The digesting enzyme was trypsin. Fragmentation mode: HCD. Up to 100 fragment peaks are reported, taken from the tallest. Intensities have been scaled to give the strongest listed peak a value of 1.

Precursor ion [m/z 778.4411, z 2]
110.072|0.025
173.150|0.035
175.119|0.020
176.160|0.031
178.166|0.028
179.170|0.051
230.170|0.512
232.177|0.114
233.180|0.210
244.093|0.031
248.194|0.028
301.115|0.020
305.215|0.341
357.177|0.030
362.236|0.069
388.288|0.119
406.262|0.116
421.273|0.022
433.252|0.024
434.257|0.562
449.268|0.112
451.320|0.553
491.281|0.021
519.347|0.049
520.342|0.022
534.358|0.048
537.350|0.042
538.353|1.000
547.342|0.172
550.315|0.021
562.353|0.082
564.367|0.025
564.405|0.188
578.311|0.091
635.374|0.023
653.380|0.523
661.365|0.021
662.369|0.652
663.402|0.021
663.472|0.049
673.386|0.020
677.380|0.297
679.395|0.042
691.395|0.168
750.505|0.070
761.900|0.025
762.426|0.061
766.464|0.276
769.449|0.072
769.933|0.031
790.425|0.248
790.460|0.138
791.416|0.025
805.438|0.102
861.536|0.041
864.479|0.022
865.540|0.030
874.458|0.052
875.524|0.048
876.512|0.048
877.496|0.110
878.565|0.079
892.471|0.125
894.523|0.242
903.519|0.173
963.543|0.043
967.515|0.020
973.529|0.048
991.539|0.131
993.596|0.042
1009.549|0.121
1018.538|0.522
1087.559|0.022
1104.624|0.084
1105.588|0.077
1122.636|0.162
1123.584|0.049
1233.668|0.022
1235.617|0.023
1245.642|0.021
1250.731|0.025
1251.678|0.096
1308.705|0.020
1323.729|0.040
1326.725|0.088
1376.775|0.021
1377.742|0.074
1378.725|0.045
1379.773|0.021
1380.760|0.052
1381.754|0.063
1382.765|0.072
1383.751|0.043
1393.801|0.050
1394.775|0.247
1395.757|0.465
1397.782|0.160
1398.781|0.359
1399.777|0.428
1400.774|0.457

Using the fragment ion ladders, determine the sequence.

The neutral mass calculated from the precursor m/z 778.4411 and charge 2+ is 1554.868 Da.

y fragments, read from the C-terminus, starting with one water and one proton (19.018):
y1 451.320: +432.302 = K(+304.21)
y2 538.353: +87.033 = S
y3 653.380: +115.027 = D
y4 766.464: +113.084 = L/I
y5 894.523: +128.059 = Q
y6 1009.549: +115.026 = D
y7 1122.636: +113.087 = L/I
Last y -> MH+ (whole peptide): 433.24 = E with the terminal +304.21

b series, read from the N-terminus, starting from a proton (1.007):
b1 434.257: +433.250 = E with the terminal +304.21
b2 547.342: +113.085 = L/I
b3 662.369: +115.027 = D
b4 790.425: +128.056 = Q
b5 903.519: +113.094 = L/I
b6 1018.538: +115.019 = D
Mass difference, last b ion to MH+ minus H2O: 519.33 = perhaps K(+304.21) + S (order unknown)

For the matched peptide, (tmtpro)-ELDQLDSK(tmtpro), the calculated mass is 1554.875 Da. Caveat: nothing in these steps tells L from I.

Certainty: highly likely, 90%
What each peak is: 451.32 y1, 538.35 y2, 653.38 y3, 766.46 y4, 894.52 y5, 1009.55 y6, 1122.64 y7, 434.26 b1, 547.34 b2, 662.37 b3, 790.43 b4, 903.52 b5, 1018.54 b6, 520.34 y2-18, 635.37 y3-18, 876.51 y5-18, 877.50 y5-17, 991.54 y6-18, 1104.62 y7-18, 1087.56 b7-18, 406.26 a1, 519.35 a2, 769.93 precursor-17^2, 244.09 internal DQ, 357.18 internal LDQ, 305.22 cleaved tag
Apparently also in the isolation window: (tmtpro)-GSIDQSVLK(tmtpro)/2 at m/z 777.97, with 449.27 b2, 562.35 b3, 564.41 y2, 663.47 y3, 677.38 b4, 750.51 y4, 805.44 b5, 878.57 y5, 892.47 b6, 993.60 y6